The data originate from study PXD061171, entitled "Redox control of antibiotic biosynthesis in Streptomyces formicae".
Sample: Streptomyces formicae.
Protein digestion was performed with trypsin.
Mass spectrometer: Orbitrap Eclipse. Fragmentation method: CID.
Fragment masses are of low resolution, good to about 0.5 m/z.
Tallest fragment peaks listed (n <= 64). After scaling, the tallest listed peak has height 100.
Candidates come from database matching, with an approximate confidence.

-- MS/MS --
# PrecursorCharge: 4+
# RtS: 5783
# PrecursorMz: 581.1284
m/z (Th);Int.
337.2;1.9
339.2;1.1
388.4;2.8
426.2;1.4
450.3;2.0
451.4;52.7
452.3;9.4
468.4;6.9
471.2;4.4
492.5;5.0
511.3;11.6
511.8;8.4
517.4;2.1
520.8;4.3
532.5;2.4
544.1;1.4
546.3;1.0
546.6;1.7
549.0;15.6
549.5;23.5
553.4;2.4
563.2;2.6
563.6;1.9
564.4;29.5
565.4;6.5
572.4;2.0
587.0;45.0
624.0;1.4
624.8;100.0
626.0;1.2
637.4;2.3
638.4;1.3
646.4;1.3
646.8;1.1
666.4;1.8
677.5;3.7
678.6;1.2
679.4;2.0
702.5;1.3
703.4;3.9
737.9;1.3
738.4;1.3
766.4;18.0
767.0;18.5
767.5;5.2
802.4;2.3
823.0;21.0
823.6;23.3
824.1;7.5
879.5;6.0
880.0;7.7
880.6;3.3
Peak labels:
m/z 451.4: y1 +K[TMTpro]
m/z 564.4: y2 +L
m/z 677.5: y3 +L
m/z 767.0: b13^2+
m/z 823.0: b14^2+ +L
m/z 879.5: b15^2+ +L
m/z 452.3: y1 13C
m/z 565.4: y2 13C
m/z 678.6: y3 13C
Top candidate: [TMTpro]-SLPARPPAPVLAGLLLK[TMTpro]
Match confidence: very likely, 90%
Formula: C97[13C]14H191N23[15N]4O25 | Calculated mass: 2320.4856 Da | Precursor error: -0.5 ppm | Explained intensity: 30% | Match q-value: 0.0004